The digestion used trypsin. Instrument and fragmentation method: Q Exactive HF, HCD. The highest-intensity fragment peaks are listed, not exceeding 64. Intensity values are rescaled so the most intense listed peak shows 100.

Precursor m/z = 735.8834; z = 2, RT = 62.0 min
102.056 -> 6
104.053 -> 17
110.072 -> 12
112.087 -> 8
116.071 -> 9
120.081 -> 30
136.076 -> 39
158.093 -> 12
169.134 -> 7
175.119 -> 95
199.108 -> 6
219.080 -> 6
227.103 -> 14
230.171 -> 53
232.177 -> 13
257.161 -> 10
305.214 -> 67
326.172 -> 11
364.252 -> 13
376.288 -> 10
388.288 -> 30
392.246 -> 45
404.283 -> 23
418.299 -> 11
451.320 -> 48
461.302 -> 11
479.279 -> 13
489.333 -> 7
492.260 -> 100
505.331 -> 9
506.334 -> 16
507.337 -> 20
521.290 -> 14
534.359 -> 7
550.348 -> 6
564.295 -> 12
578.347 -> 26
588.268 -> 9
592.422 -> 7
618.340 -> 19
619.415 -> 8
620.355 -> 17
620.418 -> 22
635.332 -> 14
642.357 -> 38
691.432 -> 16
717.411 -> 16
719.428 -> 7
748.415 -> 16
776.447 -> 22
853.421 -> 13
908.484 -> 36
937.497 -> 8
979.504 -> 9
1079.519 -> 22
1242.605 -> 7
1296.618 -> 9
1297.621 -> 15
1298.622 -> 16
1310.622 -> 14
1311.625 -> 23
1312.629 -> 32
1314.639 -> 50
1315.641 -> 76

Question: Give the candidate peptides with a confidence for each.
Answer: (+304.21)-SPEVFDSMVR
Confidence: 99%

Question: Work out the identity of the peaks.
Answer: {"175.119": "y1", "492.260": "y4", "853.421": "y7", "1079.519": "y9", "392.246": "b1", "618.340": "b3", "717.411": "b4", "979.504": "b6", "158.093": "y1-NH3", "257.161": "y2-NH3", "364.252": "a1", "461.302": "a2", "326.172": "internal PEV", "588.268": "internal PEVFD", "102.056": "imm E", "104.053": "imm M", "112.087": "imm R-NH3", "120.081": "imm F", "305.214": "intact tag"}
Another precursor seems to contribute: (+304.21)-SGDAIFSSIDR [z=2] - b3 564.295, b4 635.332, b5 748.415, y8 908.484